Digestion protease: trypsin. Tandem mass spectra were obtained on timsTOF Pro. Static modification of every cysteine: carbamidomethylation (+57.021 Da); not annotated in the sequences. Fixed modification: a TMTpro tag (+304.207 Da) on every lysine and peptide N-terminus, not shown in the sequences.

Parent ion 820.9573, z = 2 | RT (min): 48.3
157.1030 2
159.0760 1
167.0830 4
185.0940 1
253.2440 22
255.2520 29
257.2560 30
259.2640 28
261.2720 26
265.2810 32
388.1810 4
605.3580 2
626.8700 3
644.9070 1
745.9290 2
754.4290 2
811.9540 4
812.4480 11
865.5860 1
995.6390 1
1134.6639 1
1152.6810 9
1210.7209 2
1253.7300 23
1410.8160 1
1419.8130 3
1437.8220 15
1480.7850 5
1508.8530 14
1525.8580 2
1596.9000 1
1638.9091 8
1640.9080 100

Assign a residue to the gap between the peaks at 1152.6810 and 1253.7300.
For a gap of 101.0490, the match is threonine (T), with residue mass 101.0477.

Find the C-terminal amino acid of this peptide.
N, asparagine.

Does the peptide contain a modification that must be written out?
No, none to report.

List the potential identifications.
KAGGTETPSAN (prob. 0.99)

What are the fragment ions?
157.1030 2 n/a
159.0760 1 n/a
167.0830 4 n/a
185.0940 1 n/a
253.2440 22 n/a
255.2520 29 n/a
257.2560 30 n/a
259.2640 28 n/a
261.2720 26 n/a
265.2810 32 n/a
388.1810 4 y4+
605.3580 2 n/a
626.8700 3 n/a
644.9070 1 n/a
745.9290 2 b10-H2O++
754.4290 2 n/a
811.9540 4 precursor-H2O++
812.4480 11 precursor-NH3++
865.5860 1 n/a
995.6390 1 n/a
1134.6639 1 b6-H2O+
1152.6810 9 b6+
1210.7209 2 n/a
1253.7300 23 b7+
1410.8160 1 n/a
1419.8130 3 b9-H2O+
1437.8220 15 b9+
1480.7850 5 n/a
1508.8530 14 b10+
1525.8580 2 n/a
1596.9000 1 n/a
1638.9091 8 n/a
1640.9080 100 precursor+

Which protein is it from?
DnaJ homolog subfamily B member 12 isoform X2 (Dnajb12, A0A9J7EWE0), residues 73 to 83.

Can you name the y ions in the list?
y4.